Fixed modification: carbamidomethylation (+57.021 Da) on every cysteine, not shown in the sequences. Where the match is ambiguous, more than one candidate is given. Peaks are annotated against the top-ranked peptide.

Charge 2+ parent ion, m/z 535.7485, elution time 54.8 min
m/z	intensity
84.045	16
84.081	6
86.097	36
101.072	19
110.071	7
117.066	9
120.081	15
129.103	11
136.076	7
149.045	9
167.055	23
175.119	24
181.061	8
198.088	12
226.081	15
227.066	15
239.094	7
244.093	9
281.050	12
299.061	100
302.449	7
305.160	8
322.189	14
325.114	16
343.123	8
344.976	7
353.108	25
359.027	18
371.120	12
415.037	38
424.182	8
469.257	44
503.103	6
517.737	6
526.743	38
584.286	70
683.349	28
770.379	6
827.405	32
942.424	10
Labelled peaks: 84.045 is imm. Q-NH3, 101.072 is a1+, 120.081 is imm. F, 175.119 is y1+, 226.081 is b2-H2O+, 227.066 is b2-NH3+, 244.093 is b2+, 305.160 is y2-NH3+, 322.189 is y2+, 371.120 is b4-NH3+, 469.257 is y3+, 526.743 is precursor-H2O++, 584.286 is y4+, 683.349 is y5+, 770.379 is y6+, 827.405 is y7+, 942.424 is y8+
Candidates, best first:
- QDGSVDFFR [confident]
Theoretical neutral mass: 1069.4829 Da | Matched intensity: 49% | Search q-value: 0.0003 | Protein: Ficolin-3 (FCN3, O75636) | Species: Homo sapiens | Precursor neutral mass: 1069.482 Da

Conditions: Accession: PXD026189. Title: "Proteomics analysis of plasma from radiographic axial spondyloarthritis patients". The sample analysed here came from Homo sapiens. Plasma proteomics of biologic-naive axial spondyloarthritis patients before and during treatment with the TNF inhibitor adalimumab, sampled at baseline, day 3-5, week 2 and week 14. Patients were classified as responders or non-responders by ASAS20 at week 14 to find markers of treatment effect and response. Conditions of this sample: material: depleted plasma; treatment: adalimumab; clinical group: axial spondyloarthritis, responder. Proteins were digested with trypsin. Instrument of acquisition: Q Exactive HF.